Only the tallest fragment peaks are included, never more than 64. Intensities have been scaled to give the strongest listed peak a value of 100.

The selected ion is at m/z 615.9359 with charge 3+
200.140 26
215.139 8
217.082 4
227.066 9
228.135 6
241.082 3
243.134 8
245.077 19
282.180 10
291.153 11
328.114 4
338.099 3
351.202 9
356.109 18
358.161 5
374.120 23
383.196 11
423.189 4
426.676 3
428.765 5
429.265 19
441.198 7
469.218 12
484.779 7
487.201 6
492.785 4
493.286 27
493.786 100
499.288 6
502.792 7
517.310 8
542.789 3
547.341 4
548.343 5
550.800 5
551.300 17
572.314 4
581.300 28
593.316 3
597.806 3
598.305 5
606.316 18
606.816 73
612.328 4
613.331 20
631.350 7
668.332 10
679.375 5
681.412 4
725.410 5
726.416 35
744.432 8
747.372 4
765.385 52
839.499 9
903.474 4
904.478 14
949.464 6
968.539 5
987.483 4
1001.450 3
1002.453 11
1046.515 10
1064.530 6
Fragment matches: 291.153 -> y5(2+), 383.196 -> y3, 581.300 -> y5, 668.332 -> y6, 747.372 -> y7-H2O, 765.385 -> y7
Proposed sequence: TS[Phospho]SK[Label:2H(4)]ESS[Phospho]PIPSPTSDR[Label:13C(6)]
Reliability: very low, 20%
Next best: TSSK[Label:2H(4)]ES[Phospho]S[Phospho]PIPSPTSDR[Label:13C(6)] [very low, 15%]; TSS[Phospho]K[Label:2H(4)]ESS[Phospho]PIPSPTSDR[Label:13C(6)] [very low, 15%]; T[Phospho]SSK[Label:2H(4)]ESS[Phospho]PIPSPTSDR[Label:13C(6)] [very low, 10%]

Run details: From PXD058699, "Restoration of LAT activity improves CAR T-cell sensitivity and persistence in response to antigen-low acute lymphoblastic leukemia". The sample material stems from Homo sapiens. Sample conditions: strain: Jurkat (CD22BBz CAR clone) co-incubated with NALM6; material: cells; time: 15 min co-incubation; extract: phosphopeptides (TiO2 and Fe-NTA enrichment); fraction: high pH fraction 6. Protein cleavage by trypsin. Acquired on Q Exactive HF-X with HCD.